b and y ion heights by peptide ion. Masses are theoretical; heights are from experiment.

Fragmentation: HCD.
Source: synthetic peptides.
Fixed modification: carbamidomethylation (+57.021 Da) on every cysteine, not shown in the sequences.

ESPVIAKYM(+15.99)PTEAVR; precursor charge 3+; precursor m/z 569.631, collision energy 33
672.367  100 "y6"
647.845  89 "y11++"
591.303  60 "y10++"
555.784  38 "y9++"
982.466  37 "y8"
697.379  32 "y12++"
819.403  23 "y7"
175.119  12 "y1"
474.267  11 "y4"
745.905  10 "y13++"
345.224  9 "y3"
217.082  8 "b2"
575.315  8 "y5"
336.687  7 "y6++"
1110.561  7 "y9"
1181.598  5 "y10"
491.737  1 "y8++"
274.187  1 "y2"
413.203  1 "b4"

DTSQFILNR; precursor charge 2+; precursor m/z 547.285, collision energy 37
662.398  100 "y5"
402.246  84 "y3"
515.330  77 "y4"
217.082  44 "b2"
175.119  39 "y1"
877.489  37 "y7"
289.162  33 "y2"
790.457  21 "y6"
432.173  4 "b4"
579.241  3 "b5"
304.114  2 "b3"
258.169  1 "y4++"
331.703  1 "y5++"
692.325  1 "b6"

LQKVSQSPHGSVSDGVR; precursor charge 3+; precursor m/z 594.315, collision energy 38
331.209  100 "y3"
776.390  97 "y8"
1010.501  76 "y10"
457.228  55 "y9++"
656.816  44 "y13++"
913.449  37 "y9"
505.754  33 "y10++"
242.150  32 "b2"
719.368  31 "y7"
706.350  30 "y14++"
770.397  27 "y15++"
1097.533  25 "y11"
175.119  21 "y1"
533.268  16 "y5"
549.270  14 "y11++"
1312.624  11 "y13"
469.313  10 "b4"
632.336  9 "y6"
446.236  6 "y4"
1225.592  4 "y12"
613.300  4 "y12++"

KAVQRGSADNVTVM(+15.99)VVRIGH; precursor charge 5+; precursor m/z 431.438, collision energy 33
514.268  100 "b10++"
156.077  95 "y1"
457.246  66 "b9++"
414.231  45 "y7++"
414.233  45 "y11+++"
680.420  34 "y6"
581.352  30 "y5"
482.283  25 "y4"
463.766  24 "y8++"
827.456  18 "y7"
399.733  16 "b8++"
213.098  12 "y2"
505.265  9 "y14+++"
364.214  8 "b7++"
340.714  7 "y6++"
326.182  6 "y3"
563.802  6 "b11++"
913.485  5 "b9"
200.139  5 "b2"
583.367  2 "b5"
291.180  2 "y5++"
1027.528  2 "b10"
914.497  2 "b17++"
299.208  2 "b3"
309.513  2 "y8+++"
409.886  1 "b12+++"
320.698  1 "b6++"
343.195  1 "y9+++"
292.187  1 "b5++"

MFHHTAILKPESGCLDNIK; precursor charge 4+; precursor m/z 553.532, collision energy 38
1132.530  100 "y10"
147.113  67 "y1"
489.267  64 "y4"
906.435  57 "y8"
416.175  50 "b3"
602.351  47 "y5"
566.769  45 "y10++"
374.240  42 "y3"
725.319  32 "b6"
260.197  24 "y2"
630.816  23 "y11++"
819.403  23 "y7"
838.403  22 "b7"
1035.478  20 "y9"
762.381  18 "y6"
951.487  14 "b8"
553.234  13 "b4"
654.282  13 "b5"
363.163  10 "b6++"
381.694  5 "y6++"
327.644  5 "b5++"
1260.625  5 "y11"
805.384  5 "b14++"
898.472  5 "y16++"
279.116  4 "b2"
419.705  3 "b7++"
476.247  3 "b8++"

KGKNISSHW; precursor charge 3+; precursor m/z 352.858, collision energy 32
342.156  100 "y2"
516.220  75 "y4"
186.124  47 "b2"
429.188  31 "y3"
205.097  26 "y1"
743.347  15 "y6"
629.304  14 "y5"
428.262  9 "b4"
314.219  9 "b3"
426.738  5 "b8++"

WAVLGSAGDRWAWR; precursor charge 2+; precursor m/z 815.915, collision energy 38
258.124  100 "b2"
175.119  44 "y1"
357.192  26 "b3"
618.315  15 "y4"
774.416  13 "y5"
687.357  10 "y12++"
722.876  7 "y13++"
637.823  6 "y11++"
581.281  6 "y10++"
361.198  5 "y2"
432.235  4 "y3"
1161.555  4 "y10"
552.770  3 "y9++"
1013.516  3 "b10"
1274.639  2 "y11"
600.301  2 "b11++"
857.415  2 "b9"
509.254  2 "y8++"
527.298  2 "b5"

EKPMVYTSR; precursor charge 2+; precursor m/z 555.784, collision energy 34
853.424  100 "y7"
427.215  28 "y7++"
625.330  26 "y5"
526.262  17 "y4"
756.371  17 "y6"
363.199  4 "y3"
175.119  4 "y1"
491.263  3 "y8++"
258.145  2 "b2"
262.151  2 "y2"
355.198  1 "b3"

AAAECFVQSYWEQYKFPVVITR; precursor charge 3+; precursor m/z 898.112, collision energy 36
684.440  100 "y6"
831.509  68 "y7"
143.081  64 "b2"
959.604  44 "y8"
1122.667  38 "y9"
214.119  34 "b3"
1250.726  28 "y10"
1379.768  27 "y11"
1565.848  18 "y12"
175.119  14 "y1"
389.251  14 "y3"
488.319  13 "y4"
343.161  11 "b4"
276.167  10 "y2"
908.475  8 "y14++"
1815.943  8 "y14"
783.427  7 "y12++"
1022.039  6 "y16++"
864.959  6 "y13++"
503.192  5 "b5"
1728.911  5 "y13"
587.388  4 "y5"
690.388  4 "y11++"
972.504  4 "y15++"
1095.573  2 "y17++"

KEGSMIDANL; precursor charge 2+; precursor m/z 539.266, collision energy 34
132.102  100 "y1"
761.350  63 "b7"
533.239  36 "b5"
646.323  36 "b6"
832.387  27 "b8"
946.430  25 "b9"
246.145  18 "y2"
258.145  11 "b2"
381.179  9 "b7++"
402.198  5 "b4"
315.166  4 "b3"
317.182  3 "y3"
416.697  3 "b8++"

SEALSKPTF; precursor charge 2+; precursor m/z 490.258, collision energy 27
217.082  100 "b2"
763.435  98 "y7"
579.314  58 "y5"
288.119  56 "b3"
692.398  37 "y6"
364.187  35 "y3"
492.282  13 "y4"
166.086  12 "y1"
401.203  5 "b4"
814.430  5 "b8"
267.134  3 "y2"
488.235  2 "b5"
346.703  2 "y6++"
713.383  1 "b7"
616.330  1 "b6"
446.742  1 "y8++"
892.477  1 "y8"